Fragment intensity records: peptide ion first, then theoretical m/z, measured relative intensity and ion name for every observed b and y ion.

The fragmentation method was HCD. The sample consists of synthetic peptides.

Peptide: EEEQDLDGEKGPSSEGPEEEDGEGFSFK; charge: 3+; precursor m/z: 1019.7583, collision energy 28
• 147.11	21 y1
• 259.09	64 b2
• 294.18	30 y2
• 381.21	58 y3
• 388.14	25 b3
• 516.19	13 b4
• 528.28	15 y4
• 585.30	61 y5
• 631.22	23 b5
• 685.79	100 y12++
• 714.30	54 y13++
• 744.30	14 b6
• 771.37	77 y7
• 778.82	6 y14++
• 822.34	8 y15++
• 859.33	14 b7
• 886.39	61 y8
• 914.38	11 y17++
• 916.35	4 b8
• 942.89	13 y18++
• 1006.94	31 y19++
• 1015.44	65 y9
• 1045.40	11 b9
• 1071.46	6 y20++
• 1099.97	45 y21++
• 1144.48	48 y10
• 1157.49	44 y22++
• 1173.49	9 b10
• 1214.03	19 y23++
• 1230.51	11 b11
• 1271.54	29 y24++
• 1273.52	22 y11
• 1327.56	31 b12
• 1335.57	11 y25++
• 1370.57	42 y12
• 1400.09	8 y26++
• 1414.60	6 b13
• 1427.60	58 y13
• 1556.64	9 y14
• 1630.67	8 b15
• 1643.67	5 y15
• 1687.69	8 b16
• 1884.78	4 y18

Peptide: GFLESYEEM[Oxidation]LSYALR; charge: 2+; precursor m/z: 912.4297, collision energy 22
• 175.12	57 y1
• 205.10	22 b2
• 288.20	45 y2
• 318.18	58 b3
• 359.24	92 y3
• 447.22	59 b4
• 522.30	93 y4
• 534.26	37 b5
• 609.34	100 y5
• 645.81	3 y10++
• 689.32	9 y11++
• 697.32	36 b6
• 722.42	39 y6
• 753.84	36 y12++
• 810.38	69 y13++
• 826.36	29 b7
• 869.45	50 y7
• 883.92	3 y14++
• 955.40	23 b8
• 998.50	79 y8
• 1102.44	22 b9
• 1127.54	97 y9
• 1215.52	41 b10
• 1290.60	62 y10
• 1302.56	29 b11
• 1377.64	85 y11
• 1465.62	11 b12
• 1506.68	24 y12
• 1536.66	10 b13
• 1619.76	1 y13
• 1649.74	8 b14

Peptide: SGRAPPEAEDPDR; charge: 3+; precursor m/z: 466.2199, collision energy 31
• 175.12	21 y1
• 186.60	3 b4++
• 194.10	9 y3++
• 235.13	58 b5++
• 251.62	1 y4++
• 283.66	25 b6++
• 290.15	4 y2
• 301.16	7 b3
• 348.18	11 b7++
• 372.20	22 b4
• 383.70	6 b8++
• 387.20	100 y3
• 469.25	12 b5
• 502.23	25 y4
• 566.30	1 b6
• 631.27	22 y5
• 695.35	43 b7
• 702.31	32 y6
• 766.38	16 b8
• 831.35	8 y7
• 895.43	2 b9
• 928.40	3 y8
• 1010.45	1 b10

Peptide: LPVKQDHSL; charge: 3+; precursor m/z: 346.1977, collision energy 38
• 110.07	100 imm(H)
• 132.10	29 y1
• 211.14	6 b2
• 219.13	25 y2
• 356.19	43 y3
• 364.19	8 y6++
• 471.22	14 y4
• 599.28	13 y5
• 727.37	33 y6
• 826.44	7 y7

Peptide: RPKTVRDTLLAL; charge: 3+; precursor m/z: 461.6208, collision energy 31
• 132.10	36 y1
• 203.14	20 y2
• 254.16	1 b2
• 316.22	1 y3
• 369.74	1 b6++
• 427.25	5 b7++
• 477.78	7 b8++
• 534.32	51 b9++
• 590.86	100 b10++
• 626.38	84 b11++
• 1067.63	1 b9

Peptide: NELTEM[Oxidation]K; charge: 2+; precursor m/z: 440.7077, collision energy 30
• 147.11	45 y1
• 244.09	62 b2
• 294.15	59 y2
• 319.16	3 y5++
• 357.18	18 b3
• 423.19	27 y3
• 524.24	100 y4
• 637.32	82 y5
• 766.37	4 y6

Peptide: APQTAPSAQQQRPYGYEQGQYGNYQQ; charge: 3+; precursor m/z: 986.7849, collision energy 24
• 147.08	72 y1
• 169.10	3 b2
• 275.14	77 y2
• 297.16	6 b3
• 398.20	21 b4
• 438.20	30 y3
• 469.24	70 b5
• 552.24	6 y4
• 609.26	23 y5
• 632.82	41 b12++
• 724.36	8 b8
• 762.88	13 b14++
• 772.33	41 y6
• 791.39	7 b15++
• 852.42	7 b9
• 872.92	33 b16++
• 900.38	4 y7
• 937.45	40 b17++
• 957.41	19 y8
• 1001.47	50 b18++
• 1029.98	17 b19++
• 1094.01	100 b20++
• 1118.00	3 y18++
• 1153.51	4 y19++
• 1175.55	76 b21++
• 1204.06	25 b22++
• 1214.51	10 y10
• 1245.56	24 y21++
• 1261.08	65 b23++
• 1264.64	6 b12
• 1281.08	4 y22++
• 1342.61	67 b24++
• 1406.64	41 b25++
• 1434.59	7 y12
• 1524.76	4 b14
• 1694.71	11 y14

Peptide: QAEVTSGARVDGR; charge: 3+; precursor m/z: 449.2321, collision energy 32
• 175.12	11 y1
• 200.10	4 b2
• 232.14	64 y2
• 337.19	3 y6++
• 347.17	2 y3
• 365.70	9 y7++
• 409.22	29 y8++
• 446.24	3 y4
• 450.73	4 b9++
• 459.74	100 y9++
• 500.26	4 b10++
• 509.28	44 y10++
• 573.80	55 y11++
• 586.29	8 b12++
• 609.32	19 y12++

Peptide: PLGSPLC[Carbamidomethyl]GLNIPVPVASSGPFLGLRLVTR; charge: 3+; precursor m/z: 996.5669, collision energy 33
• 175.12	30 y1
• 211.14	51 b2
• 268.17	23 b3
• 355.20	39 b4
• 565.33	9 b6
• 701.91	7 y13++
• 725.37	6 b7
• 835.49	34 y16++
• 933.55	100 y18++
• 990.09	8 y19++
• 1009.51	9 b10
• 1047.12	21 y20++
• 1122.60	11 b11
• 1132.17	39 y22++
• 1212.18	28 y23++
• 1317.25	42 y25++
• 1360.77	9 y26++
• 1389.28	20 y27++

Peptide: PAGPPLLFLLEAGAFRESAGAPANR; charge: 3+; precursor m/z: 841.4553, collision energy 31
• 169.10	36 b2
• 175.12	30 y1
• 226.12	39 b3
• 323.17	13 b4
• 420.22	8 b5
• 457.25	7 y4
• 533.31	18 b6
• 585.31	5 y6
• 646.39	16 b7
• 652.33	11 y13++
• 656.35	6 y7
• 687.85	30 y14++
• 752.37	27 y15++
• 793.46	8 b8
• 808.91	34 y16++
• 865.45	47 y17++
• 872.42	7 y9
• 938.99	84 y18++
• 995.53	57 y19++
• 1052.07	22 y20++
• 1100.60	100 y21++
• 1149.12	19 y22++
• 1177.63	59 y23++
• 1213.15	35 y24++